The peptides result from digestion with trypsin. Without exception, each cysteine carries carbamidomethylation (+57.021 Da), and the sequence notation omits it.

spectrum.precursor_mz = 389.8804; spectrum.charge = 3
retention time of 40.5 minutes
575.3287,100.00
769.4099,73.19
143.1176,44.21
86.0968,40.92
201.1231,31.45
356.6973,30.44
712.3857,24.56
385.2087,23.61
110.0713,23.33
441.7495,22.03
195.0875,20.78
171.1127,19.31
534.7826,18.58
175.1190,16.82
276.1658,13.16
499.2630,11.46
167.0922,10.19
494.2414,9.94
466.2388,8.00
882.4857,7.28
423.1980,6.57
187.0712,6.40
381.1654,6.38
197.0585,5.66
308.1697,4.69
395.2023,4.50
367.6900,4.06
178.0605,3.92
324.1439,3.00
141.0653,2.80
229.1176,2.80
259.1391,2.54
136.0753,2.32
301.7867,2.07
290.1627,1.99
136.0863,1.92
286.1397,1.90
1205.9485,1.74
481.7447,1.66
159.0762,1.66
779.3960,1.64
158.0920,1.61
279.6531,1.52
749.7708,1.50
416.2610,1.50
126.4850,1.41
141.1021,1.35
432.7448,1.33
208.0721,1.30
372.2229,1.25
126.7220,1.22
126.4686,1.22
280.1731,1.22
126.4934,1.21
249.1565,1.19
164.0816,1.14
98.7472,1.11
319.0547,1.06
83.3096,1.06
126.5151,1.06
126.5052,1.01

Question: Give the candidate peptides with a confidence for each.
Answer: VADIGHWITR - 0.99

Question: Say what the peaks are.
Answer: L/I immonium at 86.0968, H immonium at 110.0713, a2 at 143.1176, y1-NH3 at 158.0920, internal AD-CO at 159.0762, internal GH-CO at 167.0922, b2 at 171.1127, y1 at 175.1190, internal AD at 187.0712, internal GH at 195.0875, internal DI-CO at 201.1231, internal DI at 229.1176, y2-NH3 at 259.1391, y2 at 276.1658, y4-NH3 2+ at 279.6531, b3 at 286.1397, internal IGH at 308.1697, internal HW at 324.1439, y5 2+ at 356.6973, y3-NH3 at 372.2229, internal GHW at 381.1654, y6 2+ at 385.2087, internal DIGH at 423.1980, y7-H2O 2+ at 432.7448, y7 2+ at 441.7495, y8 2+ at 499.2630, y9 2+ at 534.7826, y4 at 575.3287, y5 at 712.3857, y6 at 769.4099, y7 at 882.4857

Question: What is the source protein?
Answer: hydroxymethylglutaryl-CoA lyase (SMACR_04155, A0A8S8ZMD5), residues 368 to 377.

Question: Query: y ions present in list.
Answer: y1, y2, y4, y5, y6, y7, y8 and y9.

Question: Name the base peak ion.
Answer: The peak at m/z 575.3287 comes from y4, that is, the last 4 residues (WITR), charge 1+.